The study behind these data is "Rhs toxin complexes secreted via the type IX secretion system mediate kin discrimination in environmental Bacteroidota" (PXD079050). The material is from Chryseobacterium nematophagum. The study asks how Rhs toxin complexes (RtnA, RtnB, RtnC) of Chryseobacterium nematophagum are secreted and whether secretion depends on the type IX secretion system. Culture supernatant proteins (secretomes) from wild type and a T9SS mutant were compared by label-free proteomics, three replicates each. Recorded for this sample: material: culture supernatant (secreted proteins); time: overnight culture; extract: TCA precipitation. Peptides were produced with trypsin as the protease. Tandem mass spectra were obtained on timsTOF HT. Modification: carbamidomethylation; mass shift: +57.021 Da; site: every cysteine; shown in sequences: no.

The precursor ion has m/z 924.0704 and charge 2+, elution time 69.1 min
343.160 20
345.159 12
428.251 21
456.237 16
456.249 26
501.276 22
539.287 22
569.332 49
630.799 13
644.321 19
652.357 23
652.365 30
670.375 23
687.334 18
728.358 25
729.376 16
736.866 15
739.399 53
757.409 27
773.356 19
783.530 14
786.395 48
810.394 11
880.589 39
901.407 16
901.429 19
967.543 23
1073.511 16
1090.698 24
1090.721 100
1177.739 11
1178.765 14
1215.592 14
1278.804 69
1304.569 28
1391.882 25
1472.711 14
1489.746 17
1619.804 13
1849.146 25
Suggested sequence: IGADVITSPLPPILSLLK
Conf.: 0.90
Close rivals: none found
Theoretical neutral mass: 1846.1179 Da
Precursor mass error: +4.5 ppm
Explained intensity: 52%
Backbone bonds with an ion: 6 of 17
Source protein: Probable transaldolase (fsa, A0A3M7L8T4)
Species: Chryseobacterium nematophagum
Residues the ladder does not order: I1-V5, P9-L10, P12-K18
Explained peaks:
ion	m/z
internal GADV	343.16
a5	428.25
b5	456.25
b6	569.33
b7-H2O	652.37
b7	670.38
b8-H2O	739.40
b8	757.41
y7	783.53
y8	880.59
b10	967.54
y10	1090.72
y11	1177.74
y12	1278.80
y13	1391.88